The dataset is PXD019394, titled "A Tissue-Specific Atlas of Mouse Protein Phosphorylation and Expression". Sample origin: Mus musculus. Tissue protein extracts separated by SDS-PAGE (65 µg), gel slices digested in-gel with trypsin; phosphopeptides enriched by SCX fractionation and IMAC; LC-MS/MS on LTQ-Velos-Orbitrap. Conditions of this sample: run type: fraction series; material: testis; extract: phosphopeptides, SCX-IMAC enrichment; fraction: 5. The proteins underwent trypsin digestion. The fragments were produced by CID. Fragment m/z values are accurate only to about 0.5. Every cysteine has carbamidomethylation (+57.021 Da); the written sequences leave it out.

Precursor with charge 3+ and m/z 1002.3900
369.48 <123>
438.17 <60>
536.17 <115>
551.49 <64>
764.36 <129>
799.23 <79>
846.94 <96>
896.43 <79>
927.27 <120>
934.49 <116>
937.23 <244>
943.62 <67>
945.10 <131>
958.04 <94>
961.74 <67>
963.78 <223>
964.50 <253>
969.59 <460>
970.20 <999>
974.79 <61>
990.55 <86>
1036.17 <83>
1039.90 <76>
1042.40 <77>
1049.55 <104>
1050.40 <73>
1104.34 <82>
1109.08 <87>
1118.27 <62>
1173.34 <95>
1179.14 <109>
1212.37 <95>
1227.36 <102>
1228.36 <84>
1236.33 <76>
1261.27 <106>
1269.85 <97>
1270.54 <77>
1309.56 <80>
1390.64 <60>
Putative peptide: WSDSSKQDDS(+79.97)PSGASYGQDYDLS(+79.97)PPR (confidence 0.75); alternatively WSDSSKQDDSPS(+79.97)GASYGQDYDLS(+79.97)PPR (confidence 0.10); alternatively WSDSSKQDDSPSGAS(+79.97)YGQDYDLS(+79.97)PPR (confidence 0.05)
Organism: Mus musculus | Observed mass: 3004.148 Da
Peaks accounted for for the first candidate: 970.20 -> prec-H3PO4 3+, 764.36 -> y6, 369.48 -> y3, 927.27 -> y7, 934.49 -> b8, 536.17 -> y4, 1179.14 -> b21 2+, 1049.55 -> b9, 1227.36 -> y10, 1269.85 -> b23-H3PO4 2+, 846.94 -> y15 2+, 1173.34 -> y21-H3PO4 2+, 1109.08 -> y20-H3PO4 2+, 1228.36 -> y10 isotope, 1036.17 -> y18 2+, 799.23 -> b15-H2O 2+, 1042.40 -> y8, 1039.90 -> b19 2+, 1050.40 -> b9 isotope, 551.49 -> y5-H3PO4, 1118.27 -> b10-H3PO4, 438.17 -> y4-H3PO4, 1390.64 -> y11